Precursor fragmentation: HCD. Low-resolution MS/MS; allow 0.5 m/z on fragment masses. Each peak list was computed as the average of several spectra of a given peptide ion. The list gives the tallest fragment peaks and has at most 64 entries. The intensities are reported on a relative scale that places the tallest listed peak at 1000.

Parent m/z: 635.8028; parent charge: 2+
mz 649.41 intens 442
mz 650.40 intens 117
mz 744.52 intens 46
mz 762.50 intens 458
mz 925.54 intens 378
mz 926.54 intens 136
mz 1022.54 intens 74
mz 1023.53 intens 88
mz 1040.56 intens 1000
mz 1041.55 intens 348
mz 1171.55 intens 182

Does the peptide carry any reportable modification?
No modifications to list.

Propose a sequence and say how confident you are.
VMDYLDNATTK (almost certain, 99%)

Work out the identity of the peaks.
ion	m/z
y6+	649.41
y6+ isotope	650.40
y7-H2O+	744.52
y7+	762.50
y8+	925.54
y8+ isotope	926.54
y9-H2O+	1022.54
b9+	1023.53
y9+	1040.56
y9+ isotope	1041.55
y10+	1171.55

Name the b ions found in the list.
b9.

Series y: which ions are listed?
y6, y7, y8, y9 and y10.

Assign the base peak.
The ion observed at m/z 1040.56 is y9+. It represents the last 9 residues (DYLDNATTK), charge 1+.

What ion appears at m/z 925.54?
Peak m/z 925.54 -> y8+: the last 8 residues (YLDNATTK), charge 1+.